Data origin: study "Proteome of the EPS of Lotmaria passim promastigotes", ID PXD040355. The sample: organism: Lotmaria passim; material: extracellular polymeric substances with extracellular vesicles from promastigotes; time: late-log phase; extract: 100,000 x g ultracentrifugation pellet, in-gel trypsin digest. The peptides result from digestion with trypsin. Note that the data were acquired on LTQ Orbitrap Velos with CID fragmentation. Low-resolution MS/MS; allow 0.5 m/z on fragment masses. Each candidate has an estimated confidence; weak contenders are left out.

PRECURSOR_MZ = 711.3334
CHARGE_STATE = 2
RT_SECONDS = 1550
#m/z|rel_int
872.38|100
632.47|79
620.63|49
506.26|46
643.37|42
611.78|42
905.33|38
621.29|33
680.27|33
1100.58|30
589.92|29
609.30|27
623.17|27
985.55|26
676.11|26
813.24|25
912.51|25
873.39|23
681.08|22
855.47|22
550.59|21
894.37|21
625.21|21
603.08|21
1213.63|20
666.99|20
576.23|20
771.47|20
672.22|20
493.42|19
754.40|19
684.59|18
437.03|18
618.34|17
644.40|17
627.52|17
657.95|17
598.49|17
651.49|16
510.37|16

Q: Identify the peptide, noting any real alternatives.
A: SAYDLTQHSNASK, 99%

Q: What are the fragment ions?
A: y8²⁺ or b4 = 437.03, y9²⁺ or b9-H2O²⁺ = 493.42, y5 = 506.26, y11²⁺ = 632.47, y6 = 643.37, y6 iso1 = 644.40, b6 = 651.49, y7-NH3 = 754.40, y7 = 771.47, y8-NH3 = 855.47, y8 = 872.38, y8 iso1 = 873.39, y9 = 985.55, y10 = 1100.58

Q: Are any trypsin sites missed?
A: Zero.